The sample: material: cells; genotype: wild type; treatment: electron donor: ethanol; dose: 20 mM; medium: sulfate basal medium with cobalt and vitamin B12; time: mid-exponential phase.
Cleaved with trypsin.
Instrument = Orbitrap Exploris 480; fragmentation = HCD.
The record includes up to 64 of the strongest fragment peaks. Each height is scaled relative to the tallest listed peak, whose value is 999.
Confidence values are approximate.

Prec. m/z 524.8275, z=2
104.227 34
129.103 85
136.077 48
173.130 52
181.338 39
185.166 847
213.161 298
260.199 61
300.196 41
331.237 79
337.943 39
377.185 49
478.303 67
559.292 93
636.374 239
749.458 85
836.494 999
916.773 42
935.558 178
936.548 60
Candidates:
1) IVSLSAFALK | 99%
Molecular formula: C50H85N11O13
Calculated mass: 1047.6328 Da
Intensity explained: 88%
Backbone bonds with an ion: 7 of 9
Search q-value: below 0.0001
From protein: Transcriptional regulator (C3Y92_19935, A0A4P6HQH7)
Residues: 39-48
Observed mass: 1047.640 Da
Identified fragments: 129.10 -> y1-18; 185.17 -> a2; 213.16 -> b2; 260.20 -> y2; 300.20 -> b3; 331.24 -> y3; 377.19 -> int. SAFA; 478.30 -> y4; 636.37 -> y6; 749.46 -> y7; 836.49 -> y8; 935.56 -> y9